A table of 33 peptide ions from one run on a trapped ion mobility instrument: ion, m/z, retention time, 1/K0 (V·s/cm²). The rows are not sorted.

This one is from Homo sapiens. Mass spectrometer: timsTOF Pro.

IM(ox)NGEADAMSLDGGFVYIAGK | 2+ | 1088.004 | 77.5 min | 1.238
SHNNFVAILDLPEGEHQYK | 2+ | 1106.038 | 61.3 min | 1.218
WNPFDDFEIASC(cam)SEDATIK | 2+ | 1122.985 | 90.2 min | 1.242
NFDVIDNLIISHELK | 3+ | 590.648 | 85.9 min | 0.864
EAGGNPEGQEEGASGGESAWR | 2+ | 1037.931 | 33.7 min | 1.111
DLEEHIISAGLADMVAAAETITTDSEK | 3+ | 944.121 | 111.1 min | 1.054
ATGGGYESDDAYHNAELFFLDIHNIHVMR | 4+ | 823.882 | 85.2 min | 1.030
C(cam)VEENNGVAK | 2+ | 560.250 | 12.8 min | 0.857
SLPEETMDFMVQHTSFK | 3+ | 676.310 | 76.2 min | 0.927
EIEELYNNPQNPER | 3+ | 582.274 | 41.9 min | 0.863
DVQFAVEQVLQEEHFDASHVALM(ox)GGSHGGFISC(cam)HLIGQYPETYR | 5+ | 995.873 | 88.7 min | 1.132
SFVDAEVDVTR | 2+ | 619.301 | 50.9 min | 0.922
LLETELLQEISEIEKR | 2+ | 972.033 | 91.8 min | 1.257
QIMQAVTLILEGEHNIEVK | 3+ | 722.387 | 89.4 min | 1.007
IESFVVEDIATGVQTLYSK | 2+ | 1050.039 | 97.0 min | 1.214
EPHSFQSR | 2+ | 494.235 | 2.7 min | 0.807
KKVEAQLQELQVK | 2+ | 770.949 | 32.2 min | 1.037
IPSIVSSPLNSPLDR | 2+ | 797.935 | 70.0 min | 1.078
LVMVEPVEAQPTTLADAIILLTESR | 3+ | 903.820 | 110.4 min | 1.037
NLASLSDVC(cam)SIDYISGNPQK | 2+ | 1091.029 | 72.2 min | 1.235
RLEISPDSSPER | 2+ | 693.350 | 30.3 min | 0.975
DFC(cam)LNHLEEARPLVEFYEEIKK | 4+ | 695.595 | 85.2 min | 0.942
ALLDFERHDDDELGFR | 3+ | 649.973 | 64.4 min | 0.895
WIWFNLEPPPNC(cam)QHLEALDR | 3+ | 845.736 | 88.4 min | 0.967
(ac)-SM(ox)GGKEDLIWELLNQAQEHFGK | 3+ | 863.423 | 86.3 min | 1.045
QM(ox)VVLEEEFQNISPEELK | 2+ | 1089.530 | 77.6 min | 1.277
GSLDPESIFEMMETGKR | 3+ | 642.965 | 86.6 min | 0.880
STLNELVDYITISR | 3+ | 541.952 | 89.3 min | 0.832
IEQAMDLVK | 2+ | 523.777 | 44.2 min | 0.867
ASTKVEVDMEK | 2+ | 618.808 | 24.0 min | 0.937
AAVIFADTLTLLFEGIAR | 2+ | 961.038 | 113.4 min | 1.184
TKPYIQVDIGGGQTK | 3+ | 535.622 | 41.9 min | 0.780
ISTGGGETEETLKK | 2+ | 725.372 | 22.4 min | 1.014